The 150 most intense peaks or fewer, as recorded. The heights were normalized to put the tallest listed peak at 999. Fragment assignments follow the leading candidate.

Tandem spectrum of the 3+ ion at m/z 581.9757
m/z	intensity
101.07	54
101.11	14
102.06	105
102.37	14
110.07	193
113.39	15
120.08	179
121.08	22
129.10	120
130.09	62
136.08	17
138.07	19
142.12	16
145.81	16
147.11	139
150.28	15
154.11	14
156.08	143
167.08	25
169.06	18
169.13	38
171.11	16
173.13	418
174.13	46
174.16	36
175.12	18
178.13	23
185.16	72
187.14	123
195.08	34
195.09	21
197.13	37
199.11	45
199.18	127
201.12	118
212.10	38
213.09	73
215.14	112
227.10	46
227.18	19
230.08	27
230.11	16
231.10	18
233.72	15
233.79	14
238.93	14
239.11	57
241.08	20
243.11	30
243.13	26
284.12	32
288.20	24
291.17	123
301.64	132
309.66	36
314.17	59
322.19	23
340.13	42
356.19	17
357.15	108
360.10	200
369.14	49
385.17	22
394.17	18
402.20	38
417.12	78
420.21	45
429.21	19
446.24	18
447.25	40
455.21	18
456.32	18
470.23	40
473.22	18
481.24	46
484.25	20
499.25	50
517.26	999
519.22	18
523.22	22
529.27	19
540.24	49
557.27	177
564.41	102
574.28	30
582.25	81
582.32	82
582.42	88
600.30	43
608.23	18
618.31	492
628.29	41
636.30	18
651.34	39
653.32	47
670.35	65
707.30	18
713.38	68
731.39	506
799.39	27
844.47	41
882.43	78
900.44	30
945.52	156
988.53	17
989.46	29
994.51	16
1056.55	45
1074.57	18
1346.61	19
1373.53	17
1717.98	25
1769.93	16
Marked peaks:
147.11 → y1 +K
291.17 → y3 +GS
420.21 → y4 +E
517.26 → y5 +P
618.31 → y6 +T
309.66 → y6^2
731.39 → y7 +L
844.47 → y8 +I
945.52 → y9 +T
1074.57 → y10 +E
201.12 → b2 +SL
429.21 → b4 +NN
557.27 → b5 +Q
670.35 → b6 +I
799.39 → b7 +E
900.44 → b8 +T
129.10 → y1-H2O
130.09 → y1-NH3
402.20 → y4-H2O
499.25 → y5-H2O
600.30 → y6-H2O
713.38 → y7-H2O
1056.55 → y10-H2O
529.27 → y10-NH3^2
540.24 → b5-NH3
653.32 → b6-NH3
882.43 → b8-H2O
173.13 → a2
171.11 → internal TP-CO
187.14 → internal TI-CO
197.13 → internal TI-H2O
199.11 → internal TP
199.18 → internal IL-CO
213.09 → internal ET-H2O
215.14 → internal TI
227.10 → internal PE
227.18 → internal IL
231.10 → internal ET
243.11 → internal NQ
243.13 → internal IE
284.12 → internal PEG
356.19 → internal NQI
357.15 → internal NNQ
385.17 → internal TPEG
470.23 → internal LNNQ
101.07 → Imm-Q
101.11 → Imm-K
102.06 → Imm-E
174.13 → a2 13C
Proposed peptides: {"SLNNQIETILTPEGSK": "99%"}
Mods: none
Calculated mass: 1742.9050 Da
Matched intensity: 66%
Stretches of unproven order: S1-L2, G14-S15

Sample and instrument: The sample was obtained from Xenopus laevis. Conditions of this sample: material: calvaria bone (frontoparietal); time: stage NF60 (metamorphic tadpole). Peptides were produced with trypsin as the protease. The instrument in this experiment was Q Exactive HF-X. Fragments with a clear isotope pattern were recalculated as singly charged ions.